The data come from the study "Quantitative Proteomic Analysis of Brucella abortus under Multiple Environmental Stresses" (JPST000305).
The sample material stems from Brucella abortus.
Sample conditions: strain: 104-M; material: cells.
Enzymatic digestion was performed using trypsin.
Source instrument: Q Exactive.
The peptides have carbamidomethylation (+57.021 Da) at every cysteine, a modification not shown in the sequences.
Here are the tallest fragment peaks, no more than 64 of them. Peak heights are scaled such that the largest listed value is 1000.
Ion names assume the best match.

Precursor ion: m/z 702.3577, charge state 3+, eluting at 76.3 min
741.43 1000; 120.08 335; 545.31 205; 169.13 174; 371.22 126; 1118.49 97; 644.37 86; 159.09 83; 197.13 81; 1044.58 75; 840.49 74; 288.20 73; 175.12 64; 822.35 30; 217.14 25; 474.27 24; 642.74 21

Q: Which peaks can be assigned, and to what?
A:
  175.12 y(1) +R
  288.20 y(2) +L
  474.27 y(4) +GE
  545.31 y(5) +A
  644.37 y(6) +V
  741.43 y(7) +P
  371.22 y(7)++
  840.49 y(8) +V
  1044.58 y(10) +GF
  822.35 b(6)
  1118.49 b(10)
  217.14 a(2)
  169.13 int(VP-CO)
  197.13 int(VP)
  120.08 Imm-F
  159.09 Imm-W

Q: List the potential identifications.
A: IMWFDEPAAGFVPVAGELR - 99%

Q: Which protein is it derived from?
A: NADH-quinone oxidoreductase subunit N (nuoN, Q57DT8), residues 428 to 446.

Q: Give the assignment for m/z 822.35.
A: Ion b(6) is the peak at m/z 822.35: the first 6 residues (IMWFDE), charge 1+.

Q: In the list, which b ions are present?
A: b6 and b10.

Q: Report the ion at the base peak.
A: The identity of the m/z 741.43 peak is y(7): the last 7 residues (PVAGELR), charge 1+.